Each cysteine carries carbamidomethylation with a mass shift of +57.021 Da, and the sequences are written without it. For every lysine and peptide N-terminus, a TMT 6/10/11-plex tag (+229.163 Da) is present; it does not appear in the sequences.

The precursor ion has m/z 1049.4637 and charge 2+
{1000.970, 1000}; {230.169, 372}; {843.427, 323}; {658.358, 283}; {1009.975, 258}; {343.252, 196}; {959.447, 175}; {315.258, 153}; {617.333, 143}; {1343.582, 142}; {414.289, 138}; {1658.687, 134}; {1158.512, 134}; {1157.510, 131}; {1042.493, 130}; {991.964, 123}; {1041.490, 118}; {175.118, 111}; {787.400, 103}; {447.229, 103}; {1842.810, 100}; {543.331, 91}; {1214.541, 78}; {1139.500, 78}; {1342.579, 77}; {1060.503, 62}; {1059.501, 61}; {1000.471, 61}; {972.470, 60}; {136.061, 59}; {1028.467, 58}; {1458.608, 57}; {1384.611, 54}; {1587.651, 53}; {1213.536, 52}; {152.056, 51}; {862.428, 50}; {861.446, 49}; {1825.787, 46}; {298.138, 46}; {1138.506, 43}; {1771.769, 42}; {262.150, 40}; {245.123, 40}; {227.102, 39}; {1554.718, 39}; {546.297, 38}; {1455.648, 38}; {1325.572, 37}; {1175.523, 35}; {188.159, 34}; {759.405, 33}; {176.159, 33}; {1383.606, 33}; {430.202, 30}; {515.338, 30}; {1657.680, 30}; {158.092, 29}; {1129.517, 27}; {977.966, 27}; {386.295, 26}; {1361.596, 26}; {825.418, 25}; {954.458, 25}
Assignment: LAEDEGDS[Phospho]EPEAVGQSR
Confidence: confident
Runners-up: -
Modified residues: phosphorylation on S8; Elemental formula: C79[13C]4H134N22[15N]O38P; Share of listed intensity explained: 57%; Backbone bonds with an ion: 13 of 16; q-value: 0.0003
Peak identities: y1-NH3 (158.092); y1 (175.118); int. EP (227.102); cleaved tag (230.169); y2-NH3 (245.123); y2 (262.150); int. PEA (298.138); a1 (315.258); b1 (343.252); a2 (386.295); b2 (414.289); y4-NH3 (430.202); y4 (447.229); a3 (515.338); b3 (543.331); y5 (546.297); y6 (617.333); b4 (658.358); a5 (759.405); b5 (787.400); y8-H2O (825.418); y8 (843.427); y9-H2O (954.458); b7 (959.447); y9 (972.470); precursor-H3PO4++ (1000.471); b8-H3PO4 (1028.467); y10-H3PO4 (1041.490); y10-H3PO4 M+1 (1042.493); b9-H3PO4 (1157.510); b9-H3PO4 M+1 (1158.512); y12-H3PO4 (1213.536); y12-H3PO4 M+1 (1214.541); y13-H3PO4 (1342.579); b11-H3PO4 (1383.606); b11-H3PO4 M+1 (1384.611); y16-H3PO4 (1657.680)

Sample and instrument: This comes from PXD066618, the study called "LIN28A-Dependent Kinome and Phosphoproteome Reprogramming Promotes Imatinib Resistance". The sample derives from Homo sapiens. SP3 cleanup, LysC/trypsin digestion, TMT-11plex labelling with pervanadate-treated pTyr booster channel; SH2-superbinder pTyr enrichment then Ti4+-IMAC pSer/pThr enrichment; high-pH reversed-phase fractionation; nanoLC C18 on a Q Exactive Plus in DDA mode. The sample: material: cells; medium: IMDM with GlutaMAX and 10% fetal bovine serum; extract: pSer/pThr phosphopeptides (Ti4+-IMAC). Protease: trypsin. Acquisition details: instrument Q Exactive Plus, fragmentation HCD.